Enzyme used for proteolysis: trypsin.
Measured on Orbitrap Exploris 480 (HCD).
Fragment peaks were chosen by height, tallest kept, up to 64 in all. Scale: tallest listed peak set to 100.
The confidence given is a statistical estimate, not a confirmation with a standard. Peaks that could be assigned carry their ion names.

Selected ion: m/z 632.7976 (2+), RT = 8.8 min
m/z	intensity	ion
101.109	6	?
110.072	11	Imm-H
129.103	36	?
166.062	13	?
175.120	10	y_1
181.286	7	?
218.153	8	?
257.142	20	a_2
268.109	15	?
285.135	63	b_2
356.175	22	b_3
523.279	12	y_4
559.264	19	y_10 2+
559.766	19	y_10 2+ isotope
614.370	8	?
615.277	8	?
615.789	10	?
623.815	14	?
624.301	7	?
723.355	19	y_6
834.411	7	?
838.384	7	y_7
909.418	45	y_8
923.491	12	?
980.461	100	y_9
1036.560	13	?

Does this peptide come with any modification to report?
Nope.

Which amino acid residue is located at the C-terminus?
Arginine, symbol R.

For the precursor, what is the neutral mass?
It comes to 1263.581 Da, via (m/z − 1.00728) × 2.

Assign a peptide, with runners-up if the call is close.
FHAADAENPHR, probability 99%

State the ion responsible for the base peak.
m/z 980.461 corresponds to y_9, i.e. the last 9 residues (AADAENPHR), charge 1+.